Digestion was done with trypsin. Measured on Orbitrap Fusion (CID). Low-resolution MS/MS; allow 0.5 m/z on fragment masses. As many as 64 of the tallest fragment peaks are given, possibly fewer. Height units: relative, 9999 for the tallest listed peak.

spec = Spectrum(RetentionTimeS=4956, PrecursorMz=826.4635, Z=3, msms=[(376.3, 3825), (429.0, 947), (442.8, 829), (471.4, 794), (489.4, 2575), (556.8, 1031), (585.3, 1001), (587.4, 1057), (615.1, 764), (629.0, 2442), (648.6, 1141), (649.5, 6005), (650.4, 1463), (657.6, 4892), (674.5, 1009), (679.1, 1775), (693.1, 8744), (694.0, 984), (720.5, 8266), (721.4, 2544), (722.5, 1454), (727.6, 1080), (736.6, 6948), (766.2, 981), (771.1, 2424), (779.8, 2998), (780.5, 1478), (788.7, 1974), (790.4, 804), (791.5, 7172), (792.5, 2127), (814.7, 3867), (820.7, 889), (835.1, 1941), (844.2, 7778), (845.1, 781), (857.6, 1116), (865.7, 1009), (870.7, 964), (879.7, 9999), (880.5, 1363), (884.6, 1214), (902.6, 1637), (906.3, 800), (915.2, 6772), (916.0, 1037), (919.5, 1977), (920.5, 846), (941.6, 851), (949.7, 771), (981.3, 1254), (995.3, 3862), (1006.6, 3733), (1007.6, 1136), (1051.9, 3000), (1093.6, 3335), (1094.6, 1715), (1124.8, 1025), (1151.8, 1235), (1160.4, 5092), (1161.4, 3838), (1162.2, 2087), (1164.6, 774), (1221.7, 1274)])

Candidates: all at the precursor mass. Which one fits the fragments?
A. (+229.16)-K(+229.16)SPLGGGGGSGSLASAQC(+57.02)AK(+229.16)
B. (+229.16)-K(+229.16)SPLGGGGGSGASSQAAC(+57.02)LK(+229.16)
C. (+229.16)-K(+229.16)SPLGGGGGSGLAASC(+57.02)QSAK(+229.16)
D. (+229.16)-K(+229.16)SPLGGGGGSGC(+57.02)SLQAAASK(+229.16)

Choose B, (+229.16)-K(+229.16)SPLGGGGGSGASSQAAC(+57.02)LK(+229.16). Series b and y, matched ions: 17 for A, 30 for B, 16 for C and 18 for D.

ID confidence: 99%
Annotated peaks: 376.3: y1, 442.8: b4++, 489.4: y2, 556.8: b8++, 585.3: b9++, 587.4: b1, 629.0: b10++, 648.6: b11-H2O++, 649.5: y3, 650.4: y3 isotope, 657.6: b11++, 674.5: b2, 693.1: b12++, 720.5: y4, 721.4: y4 isotope, 727.6: b13-H2O++, 736.6: b13++, 771.1: b14-H2O++, 779.8: b14++, 791.5: y5, 792.5: y5 isotope, 820.7: parent-H2O+++, 835.1: b15-H2O++, 844.2: b15++, 879.7: b16++, 884.6: b4, 902.6: y18++, 915.2: b17++, 919.5: y6, 920.5: y6 isotope, 941.6: b5, 995.3: b18++, 1006.6: y7, 1007.6: y7 isotope, 1051.9: b19++, 1093.6: y8, 1094.6: y8 isotope, 1151.8: b9-H2O, 1164.6: y9, 1221.7: y10